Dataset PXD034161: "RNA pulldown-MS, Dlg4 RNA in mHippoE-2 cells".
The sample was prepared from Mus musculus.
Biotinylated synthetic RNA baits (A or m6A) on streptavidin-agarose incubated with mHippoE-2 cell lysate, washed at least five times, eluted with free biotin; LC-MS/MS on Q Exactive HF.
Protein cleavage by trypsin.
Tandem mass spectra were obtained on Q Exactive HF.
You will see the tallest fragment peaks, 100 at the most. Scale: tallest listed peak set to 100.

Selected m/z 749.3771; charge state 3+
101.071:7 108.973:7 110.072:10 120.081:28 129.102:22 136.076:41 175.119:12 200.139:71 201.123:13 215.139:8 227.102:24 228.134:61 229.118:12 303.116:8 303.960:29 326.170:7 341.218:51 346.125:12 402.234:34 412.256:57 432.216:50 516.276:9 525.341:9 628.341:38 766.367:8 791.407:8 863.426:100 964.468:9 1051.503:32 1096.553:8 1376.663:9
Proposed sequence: NLLAITEDPEVSTPSYNPSAK
Match confidence: firm, 99%
Other candidates: none
PTMs: none
Theoretical neutral mass: 2245.1114 Da
Mass error: -0.9 ppm
Matched intensity: 82%
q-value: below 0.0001
From protein: E3 ubiquitin-protein ligase PDZRN3 (Pdzrn3, Q69ZS0)
Residues: 804-824
Taxon: Mus musculus
Residues the ladder does not order: N1-L2, T6-D8, P9-E10, S15-Y16, P18-K21
Fragment ions:
mz,ion
863.426,y8
200.139,a2
228.134,b2
412.256,b4
341.218,b3
432.216,y8++
136.076,Y immonium
402.234,y4
1051.503,y10
227.102,internal-PE
129.102,y1-H2O
201.123,y2-NH3
346.125,internal-TED
229.118,internal-EV
1376.663,y13
525.341,b5
964.468,y9
516.276,y5
215.139,internal-IT
766.367,y7
1096.553,b10
326.170,internal-PEV